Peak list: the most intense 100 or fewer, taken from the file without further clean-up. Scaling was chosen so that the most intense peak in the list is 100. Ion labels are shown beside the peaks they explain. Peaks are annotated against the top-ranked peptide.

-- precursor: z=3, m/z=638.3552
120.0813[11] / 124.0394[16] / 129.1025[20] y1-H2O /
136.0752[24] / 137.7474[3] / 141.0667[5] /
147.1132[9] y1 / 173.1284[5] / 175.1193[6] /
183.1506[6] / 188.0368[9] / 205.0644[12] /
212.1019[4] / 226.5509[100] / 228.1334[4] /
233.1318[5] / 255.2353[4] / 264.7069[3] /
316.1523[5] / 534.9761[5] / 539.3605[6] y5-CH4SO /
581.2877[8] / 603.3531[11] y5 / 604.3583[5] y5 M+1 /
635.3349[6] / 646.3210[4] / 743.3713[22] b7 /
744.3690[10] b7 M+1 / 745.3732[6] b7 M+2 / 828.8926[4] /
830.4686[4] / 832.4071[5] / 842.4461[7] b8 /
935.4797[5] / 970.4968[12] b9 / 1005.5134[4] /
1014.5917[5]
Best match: RGIDVSDVQLNLPVM(ox)LK 90%
Mods: oxidation on M15
Molecular formula: C83H145N23O26S
Precursor error: -0.7 ppm
Explained intensity: 28%
Protein match: Dihydrolipoyl dehydrogenase (FOMPIDRAFT_1026419, S8DJU4)
Position in protein: 104-120
Order not shown by the fragments: R1-D7, L10-L12, P13-L16

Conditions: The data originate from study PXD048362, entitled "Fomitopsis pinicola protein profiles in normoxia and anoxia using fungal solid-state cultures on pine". Source organism: Fomitopsis pinicola. Digestion: trypsin. The mass spectrometer used for acquisition was Orbitrap Exploris 480.